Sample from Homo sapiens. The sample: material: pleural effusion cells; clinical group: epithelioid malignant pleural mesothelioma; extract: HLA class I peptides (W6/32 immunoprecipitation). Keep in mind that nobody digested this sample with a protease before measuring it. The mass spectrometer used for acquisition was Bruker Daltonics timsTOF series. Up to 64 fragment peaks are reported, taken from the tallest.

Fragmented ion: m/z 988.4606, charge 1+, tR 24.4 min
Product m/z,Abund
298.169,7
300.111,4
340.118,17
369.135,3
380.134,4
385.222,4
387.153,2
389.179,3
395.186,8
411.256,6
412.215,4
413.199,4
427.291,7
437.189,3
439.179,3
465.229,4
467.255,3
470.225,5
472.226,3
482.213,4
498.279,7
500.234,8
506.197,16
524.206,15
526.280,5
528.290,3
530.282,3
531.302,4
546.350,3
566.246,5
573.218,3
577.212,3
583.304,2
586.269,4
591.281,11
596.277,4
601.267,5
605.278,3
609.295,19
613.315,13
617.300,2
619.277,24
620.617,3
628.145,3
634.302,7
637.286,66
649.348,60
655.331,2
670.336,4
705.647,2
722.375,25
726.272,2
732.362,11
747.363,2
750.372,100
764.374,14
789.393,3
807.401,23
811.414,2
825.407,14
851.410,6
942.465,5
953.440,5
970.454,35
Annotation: 649.348 y(6), 764.374 y(7) +D, 851.410 y(8) +S, 340.118 b(3) +HSD, 524.206 b(5) +PS, 637.286 b(6) +I, 750.372 b(7) +L, 807.401 b(8) +G, 506.197 b(5)-H2O, 619.277 b(6)-H2O, 732.362 b(7)-H2O, 789.393 b(8)-H2O, 609.295 a(6), 722.375 a(7), 970.454 precursor-H2O, 298.169 PSI internal, 300.111 SDP internal, 387.153 SDPS internal, 411.256 PSIL internal, 413.199 DPSI internal
Plausible peptides: {"HSDPSILGY": "high"}
Mods: none; Calculated mass: 987.4662 Da; Mass error: -13.0 ppm; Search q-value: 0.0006; From protein: GRB10-interacting GYF protein 1 (GIGYF1, O75420); Protein positions: 1012-1020; Species: Homo sapiens; Measured neutral mass: 987.453 Da; Stretches of unproven order: P4-S5